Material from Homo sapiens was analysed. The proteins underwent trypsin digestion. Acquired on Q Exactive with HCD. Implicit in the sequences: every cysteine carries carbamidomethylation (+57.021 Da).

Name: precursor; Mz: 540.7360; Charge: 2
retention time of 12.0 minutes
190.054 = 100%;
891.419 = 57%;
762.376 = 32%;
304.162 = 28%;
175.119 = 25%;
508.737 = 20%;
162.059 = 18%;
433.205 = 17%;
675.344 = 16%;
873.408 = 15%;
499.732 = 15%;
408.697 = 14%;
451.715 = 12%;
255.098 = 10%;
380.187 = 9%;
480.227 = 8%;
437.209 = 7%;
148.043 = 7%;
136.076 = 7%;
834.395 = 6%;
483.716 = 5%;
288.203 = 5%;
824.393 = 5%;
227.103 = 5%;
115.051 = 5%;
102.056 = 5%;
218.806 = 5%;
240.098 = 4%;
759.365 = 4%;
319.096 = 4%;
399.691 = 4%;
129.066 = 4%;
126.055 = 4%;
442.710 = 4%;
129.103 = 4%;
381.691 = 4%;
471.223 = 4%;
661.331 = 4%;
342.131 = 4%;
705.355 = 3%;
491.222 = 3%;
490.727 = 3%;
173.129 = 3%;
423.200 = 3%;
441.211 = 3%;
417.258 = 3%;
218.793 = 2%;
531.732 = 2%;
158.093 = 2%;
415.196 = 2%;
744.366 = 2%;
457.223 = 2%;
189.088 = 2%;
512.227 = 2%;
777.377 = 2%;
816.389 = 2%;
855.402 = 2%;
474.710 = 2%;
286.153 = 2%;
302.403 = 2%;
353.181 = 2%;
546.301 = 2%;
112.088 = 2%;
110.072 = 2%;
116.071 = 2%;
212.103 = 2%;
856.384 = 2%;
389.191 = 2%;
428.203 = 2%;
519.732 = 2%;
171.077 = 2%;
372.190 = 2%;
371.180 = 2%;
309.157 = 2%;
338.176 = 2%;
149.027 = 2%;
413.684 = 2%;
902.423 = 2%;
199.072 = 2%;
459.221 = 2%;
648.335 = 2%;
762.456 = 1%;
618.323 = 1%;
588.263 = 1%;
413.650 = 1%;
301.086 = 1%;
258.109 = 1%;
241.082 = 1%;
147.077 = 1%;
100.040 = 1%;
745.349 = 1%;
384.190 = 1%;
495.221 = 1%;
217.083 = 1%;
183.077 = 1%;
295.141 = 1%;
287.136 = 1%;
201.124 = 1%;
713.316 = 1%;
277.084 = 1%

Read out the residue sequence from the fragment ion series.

The precursor m/z of 540.7360 at charge 2+ translates to a neutral mass of 1079.457 Da.

y fragments, read from the C-terminus, starting with one water and one proton (19.018):
y1 175.119: +156.101 = R
y2 304.162: +129.043 = E
y3 433.205: +129.043 = E
y? 675.344: +242.139 = possibly E + L/I, or K + N
y? 762.376: +87.032 = S
y? 891.419: +129.043 = E
From the end of the y ladder to the whole peptide (MH+): 189.05 = M(+15.99) with the terminal +42.01

The b-ion series, read from the N-terminus, with a start of 1.007 (one proton):
b1 190.054: +189.047 = M(+15.99) with the terminal +42.01
b2 319.096: +129.042 = E

What the steps support is (+42.01)-M(+15.99)ES<gap 242.139>EER; they leave the rest open.

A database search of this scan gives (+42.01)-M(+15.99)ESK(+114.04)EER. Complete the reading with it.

242.139 Da is K(+114.04), whose residues add up to 242.138.
Whole peptide: calculated 1079.455 Da, measured 1079.457.

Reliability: almost certain
Identified fragments: 102.056: Imm-E, 112.088: Imm-R-NH3, 158.093: y1-NH3, 162.059: a1, 175.119: y1, 189.088: internal-ES-CO, 190.054: b1, 199.072: internal-ES-H2O, 217.083: internal-ES, 255.098: b2-CH4SO, 286.153: y2-H2O, 287.136: y2-NH3, 301.086: b2-H2O, 304.162: y2, 319.096: b2, 338.176: y4(2+), 342.131: b3-CH4SO, 372.190: internal-K(+114.04)E, 381.691: y5(2+), 415.196: y3-H2O, 433.205: y3, 437.209: y6-H2O(2+), 441.211: internal-ESK(+114.04)-H2O, 459.221: internal-ESK(+114.04), 508.737: p-CH4SO(2+), 531.732: p-H2O(2+), 588.263: internal-ESK(+114.04)E, 675.344: y4, 713.316: b5-CH4SO, 744.366: y5-H2O, 745.349: y5-NH3, 762.376: y5, 873.408: y6-H2O, 891.419: y6